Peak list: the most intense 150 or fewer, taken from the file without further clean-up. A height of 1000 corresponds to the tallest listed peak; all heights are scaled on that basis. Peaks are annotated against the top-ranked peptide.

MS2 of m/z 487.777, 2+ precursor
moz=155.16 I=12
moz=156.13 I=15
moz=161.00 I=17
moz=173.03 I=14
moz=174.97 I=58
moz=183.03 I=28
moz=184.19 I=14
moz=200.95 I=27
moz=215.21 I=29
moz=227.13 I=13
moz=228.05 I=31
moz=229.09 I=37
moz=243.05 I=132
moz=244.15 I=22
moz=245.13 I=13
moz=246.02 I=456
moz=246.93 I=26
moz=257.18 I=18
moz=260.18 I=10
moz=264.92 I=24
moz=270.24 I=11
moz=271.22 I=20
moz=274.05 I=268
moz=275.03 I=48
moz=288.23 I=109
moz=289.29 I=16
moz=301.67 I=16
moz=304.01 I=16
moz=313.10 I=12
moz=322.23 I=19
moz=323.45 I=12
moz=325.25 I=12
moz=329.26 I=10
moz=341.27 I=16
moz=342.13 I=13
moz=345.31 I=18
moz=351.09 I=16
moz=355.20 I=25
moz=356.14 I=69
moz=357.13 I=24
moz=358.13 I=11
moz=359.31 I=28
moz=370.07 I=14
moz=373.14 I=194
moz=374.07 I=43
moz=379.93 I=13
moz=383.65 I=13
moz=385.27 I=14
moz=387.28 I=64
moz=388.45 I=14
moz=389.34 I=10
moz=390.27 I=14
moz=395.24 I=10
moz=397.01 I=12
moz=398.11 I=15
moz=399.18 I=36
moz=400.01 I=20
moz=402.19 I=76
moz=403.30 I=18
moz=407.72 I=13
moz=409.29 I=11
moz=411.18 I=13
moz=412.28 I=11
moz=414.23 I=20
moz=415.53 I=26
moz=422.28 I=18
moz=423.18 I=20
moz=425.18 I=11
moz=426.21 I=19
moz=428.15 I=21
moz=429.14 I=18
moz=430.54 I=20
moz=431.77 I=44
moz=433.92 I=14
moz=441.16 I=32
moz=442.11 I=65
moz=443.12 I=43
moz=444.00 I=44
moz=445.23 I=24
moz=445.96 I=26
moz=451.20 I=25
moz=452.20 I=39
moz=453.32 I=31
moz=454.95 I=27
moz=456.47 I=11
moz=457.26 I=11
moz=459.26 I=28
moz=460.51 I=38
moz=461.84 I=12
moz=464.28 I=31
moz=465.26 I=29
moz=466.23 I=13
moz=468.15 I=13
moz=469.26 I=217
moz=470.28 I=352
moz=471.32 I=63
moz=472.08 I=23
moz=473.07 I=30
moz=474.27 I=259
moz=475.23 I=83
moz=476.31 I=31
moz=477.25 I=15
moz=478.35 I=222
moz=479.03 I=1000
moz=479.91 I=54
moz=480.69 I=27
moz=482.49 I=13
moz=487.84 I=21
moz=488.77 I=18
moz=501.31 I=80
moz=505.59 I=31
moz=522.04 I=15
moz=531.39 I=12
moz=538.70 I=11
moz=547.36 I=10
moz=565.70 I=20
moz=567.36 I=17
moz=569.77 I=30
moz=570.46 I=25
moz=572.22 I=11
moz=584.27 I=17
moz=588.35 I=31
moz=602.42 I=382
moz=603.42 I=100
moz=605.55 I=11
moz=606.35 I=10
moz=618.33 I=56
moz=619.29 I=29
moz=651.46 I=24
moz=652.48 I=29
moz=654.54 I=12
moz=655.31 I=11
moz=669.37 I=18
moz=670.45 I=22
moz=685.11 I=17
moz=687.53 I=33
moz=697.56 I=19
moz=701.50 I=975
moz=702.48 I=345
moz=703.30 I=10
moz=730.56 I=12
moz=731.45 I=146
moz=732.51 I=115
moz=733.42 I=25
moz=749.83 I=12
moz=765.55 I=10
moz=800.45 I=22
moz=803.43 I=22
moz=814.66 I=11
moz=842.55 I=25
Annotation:
ion	m/z
y7	701.50
b8	800.45
a2	246.02
a3	359.31
b2 or y2	274.05
parent-H2O++	479.03
y7 isotope	702.48
Candidate: IC[Carbamidomethyl]LGSGIVR
Chance of being right: 45%
Lower-ranked matches: -

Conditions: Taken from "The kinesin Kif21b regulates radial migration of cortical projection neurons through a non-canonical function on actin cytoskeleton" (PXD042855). Material from Mus musculus was analysed. Kif21b or control IgG immunoprecipitation from E18 cortex lysate, TCA precipitation, reduction/alkylation, Lys-C/trypsin digestion, C18 desalting; nano-LC C18 90 min gradient, positive DDA top20 CID, injected in triplicate. Experimental condition: material: brain cortex; time: embryonic day 18. The protease used was trypsin. Precursors were fragmented using CID; instrument: Orbitrap Exploris 480. Fragment masses are of low resolution, good to about 0.5 m/z.